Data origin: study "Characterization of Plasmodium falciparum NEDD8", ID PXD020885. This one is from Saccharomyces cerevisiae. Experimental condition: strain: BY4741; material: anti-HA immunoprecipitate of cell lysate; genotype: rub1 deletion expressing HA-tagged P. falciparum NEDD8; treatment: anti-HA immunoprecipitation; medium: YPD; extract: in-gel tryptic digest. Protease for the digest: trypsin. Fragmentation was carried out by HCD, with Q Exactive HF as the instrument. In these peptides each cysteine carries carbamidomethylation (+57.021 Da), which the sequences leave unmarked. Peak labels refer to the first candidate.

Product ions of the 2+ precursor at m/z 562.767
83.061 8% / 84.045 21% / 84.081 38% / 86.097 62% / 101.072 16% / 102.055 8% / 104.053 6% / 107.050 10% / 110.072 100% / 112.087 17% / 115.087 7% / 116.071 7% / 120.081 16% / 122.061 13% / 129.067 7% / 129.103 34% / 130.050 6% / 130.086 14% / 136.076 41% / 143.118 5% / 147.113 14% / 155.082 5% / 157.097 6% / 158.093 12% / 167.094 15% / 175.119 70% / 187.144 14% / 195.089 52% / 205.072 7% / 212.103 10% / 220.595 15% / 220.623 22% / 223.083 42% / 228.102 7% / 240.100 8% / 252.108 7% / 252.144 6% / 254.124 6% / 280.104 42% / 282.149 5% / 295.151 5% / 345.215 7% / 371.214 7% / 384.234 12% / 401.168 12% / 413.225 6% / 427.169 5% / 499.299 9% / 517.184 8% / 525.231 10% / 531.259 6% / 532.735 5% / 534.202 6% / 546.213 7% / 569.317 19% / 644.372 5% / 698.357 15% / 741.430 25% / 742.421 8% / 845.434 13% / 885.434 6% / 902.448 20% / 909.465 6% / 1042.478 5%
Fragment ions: [(175.119, "y1 +R"), (413.225, "y3 +TH"), (569.317, "y5 +GV"), (698.357, "y6 +E"), (845.434, "y7 +F"), (902.448, "y8 +G"), (223.083, "b2 +[Formyl]-GH"), (280.104, "b3 +G"), (427.169, "b4 +F"), (158.093, "y1-NH3"), (295.151, "y2-NH3"), (885.434, "y8-NH3"), (205.072, "b2-H2O"), (195.089, "a2"), (252.108, "a3"), (129.103, "int. GV-CO"), (157.097, "int. GV"), (84.045, "Imm-E-H2O"), (102.055, "Imm-E"), (110.072, "Imm-H"), (112.087, "Imm-R-NH3"), (120.081, "Imm-F")]
Interpretation: [Formyl]-GHGFEGVTHR
ID confidence: 0.85
Chemical formula: C48H69N17O15 | Matched intensity: 51% | From protein: Large ribosomal subunit protein uL3 (RPL3, P14126) | Residues: 223-232 | Observed mass: 1123.519 Da | Residues whose order the peaks leave open: G1-H2, G6-V7, T8-H9